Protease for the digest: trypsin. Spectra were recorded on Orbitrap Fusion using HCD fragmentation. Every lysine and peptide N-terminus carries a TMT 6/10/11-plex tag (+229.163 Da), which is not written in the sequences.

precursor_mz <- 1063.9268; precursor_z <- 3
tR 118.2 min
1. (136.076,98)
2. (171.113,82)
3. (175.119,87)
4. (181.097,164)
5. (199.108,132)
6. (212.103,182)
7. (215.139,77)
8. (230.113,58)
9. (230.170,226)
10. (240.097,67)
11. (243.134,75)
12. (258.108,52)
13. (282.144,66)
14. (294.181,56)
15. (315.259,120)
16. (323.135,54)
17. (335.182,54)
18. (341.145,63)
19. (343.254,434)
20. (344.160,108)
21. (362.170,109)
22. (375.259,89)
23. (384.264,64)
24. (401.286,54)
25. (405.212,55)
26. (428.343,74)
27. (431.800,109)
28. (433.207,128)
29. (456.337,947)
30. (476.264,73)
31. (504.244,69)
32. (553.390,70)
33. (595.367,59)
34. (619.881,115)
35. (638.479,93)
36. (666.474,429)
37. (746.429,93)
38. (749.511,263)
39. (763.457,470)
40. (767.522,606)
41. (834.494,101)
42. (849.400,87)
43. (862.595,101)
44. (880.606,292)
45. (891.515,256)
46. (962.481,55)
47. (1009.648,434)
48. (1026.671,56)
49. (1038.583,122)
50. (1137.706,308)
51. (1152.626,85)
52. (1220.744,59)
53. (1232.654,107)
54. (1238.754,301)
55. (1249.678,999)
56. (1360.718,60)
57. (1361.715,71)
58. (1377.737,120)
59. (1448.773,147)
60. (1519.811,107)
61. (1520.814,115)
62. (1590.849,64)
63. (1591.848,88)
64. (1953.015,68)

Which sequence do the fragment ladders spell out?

Precursor m/z 1063.9268 at 3+ works out to 3188.759 Da neutral mass.

The y-ion series, read from the C-terminus, with a start of 19.018 (water plus a proton):
y1 175.119: +156.101 = R
y3 401.286: +226.167 = possibly L/I + L/I
y5 595.367: +194.081 = perhaps G + H (order unknown)
y7 763.457: +168.090 = perhaps A + P (order unknown)
y8 834.494: +71.037 = A
y9 891.515: +57.021 = G
y10 1038.583: +147.068 = F
y11 1152.626: +114.043 = N
y12 1249.678: +97.052 = P
y13 1377.737: +128.059 = Q
y14 1448.773: +71.036 = A
y15 1519.811: +71.038 = A
y16 1590.849: +71.038 = A
From the end of the y ladder to the whole peptide (MH+): 1598.92 = a stretch of undetermined residues

b series, read from the N-terminus, beginning at a proton (1.007):
b1 343.254: +342.247 = L/I with the terminal +229.16
b2 456.337: +113.083 = L/I
b3 553.390: +97.053 = P
b4 666.474: +113.084 = L/I
b5 767.522: +101.048 = T
b6 880.606: +113.084 = L/I
b7 1009.648: +129.042 = E
b8 1137.706: +128.058 = Q
b9 1238.754: +101.048 = T

Between the cleavages of b 1238.754 and y 1590.849, by the precursor mass: 361.17 = a stretch of undetermined residues

Result: LLPLTLEQT[361.17]AAAQPNFGA[168.090][194.081][226.167]R, incomplete where a mass is shown. L = Leu or Ile.

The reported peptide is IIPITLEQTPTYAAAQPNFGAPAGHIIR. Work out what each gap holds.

PTY accounts for the 361.17 gap (calc. 361.164).
PA accounts for the 168.090 gap (calc. 168.090).
GH accounts for the 194.081 gap (calc. 194.080).
II accounts for the 226.167 gap (calc. 226.168).
Peptide mass: 3188.755 Da (calculated).

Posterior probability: 99%
Labelled peaks: 1249.678 [y12], 456.337 [b2], 767.522 [b5], 763.457 [y7], 343.254 [b1], 1009.648 [b7], 666.474 [b4], 1137.706 [b8], 1238.754 [b9], 880.606 [b6], 749.511 [b5-H2O], 891.515 [y9], 230.170 [cleaved tag], 212.103 [internal-PN], 181.097 [internal-TP-H2O], 1448.773 [y14], 199.108 [internal-TP], 433.207 [internal-PTYA], 1038.583 [y10], 1377.737 [y13], 315.259 [a1], 1520.814 [y15 isotope], 362.170 [internal-PTY], 344.160 [internal-PTY-H2O], 1232.654 [y12-NH3], 1519.811 [y15], 834.494 [y8], 862.595 [b6-H2O], 136.076 [imm(Y)], 746.429 [y7-NH3], 638.479 [a4], 1591.848 [y16 isotope], 175.119 [y1], 1152.626 [y11], 171.113 [internal-TP-CO], 215.139 [internal-IT], 243.134 [internal-LE], 428.343 [a2], 476.264 [internal-PAGHI], 1361.715 [y13-NH3 isotope], 553.390 [b3], 504.244 [internal-PTYAA], 240.097 [internal-EQ-H2O], 1590.849 [y16], 384.264 [y3-NH3], 1360.718 [y13-NH3], 1220.744 [b9-H2O], 595.367 [y5], 230.113 [internal-QT], 401.286 [y3], 258.108 [internal-EQ]